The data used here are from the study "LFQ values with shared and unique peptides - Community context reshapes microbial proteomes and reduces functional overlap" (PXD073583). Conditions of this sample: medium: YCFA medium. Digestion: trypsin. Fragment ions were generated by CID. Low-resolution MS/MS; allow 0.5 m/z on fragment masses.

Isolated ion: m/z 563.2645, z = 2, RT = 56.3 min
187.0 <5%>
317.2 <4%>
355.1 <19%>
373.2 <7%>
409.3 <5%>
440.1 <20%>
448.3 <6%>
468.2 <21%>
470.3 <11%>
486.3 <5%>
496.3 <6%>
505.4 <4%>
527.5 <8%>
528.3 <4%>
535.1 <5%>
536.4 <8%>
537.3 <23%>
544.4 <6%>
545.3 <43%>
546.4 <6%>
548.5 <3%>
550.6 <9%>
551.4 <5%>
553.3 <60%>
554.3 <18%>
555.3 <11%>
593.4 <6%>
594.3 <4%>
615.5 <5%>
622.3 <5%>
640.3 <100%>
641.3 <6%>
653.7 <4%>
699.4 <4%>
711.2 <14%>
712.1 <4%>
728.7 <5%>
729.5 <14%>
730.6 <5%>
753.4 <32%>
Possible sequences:
1) EGWLSGSFDK [99%]
Chemical formula: C51H72N12O17
Calculated monoisotopic mass: 1124.5138 Da
Error: +0.5 ppm
Protein: Glycosyl transferases group 1 (SAMN02745229_01370, A0A1M5XWP5)
Species: Butyrivibrio fibrisolvens
Order not fixed by the main ion series: E1-G2, F8-K10
Identified fragments: 640.3 (y6) | 553.3 (y5) | 753.4 (y7) | 468.2 (b4-H2O) | 355.1 (b3-H2O) | 470.3 (y8^2+) | 373.2 (b3) | 496.3 (y4) | 641.3 (y6 M+1) | 622.3 (y6-H2O) | 486.3 (b4) | 187.0 (b2) | 409.3 (y3) | 699.4 (b7-H2O)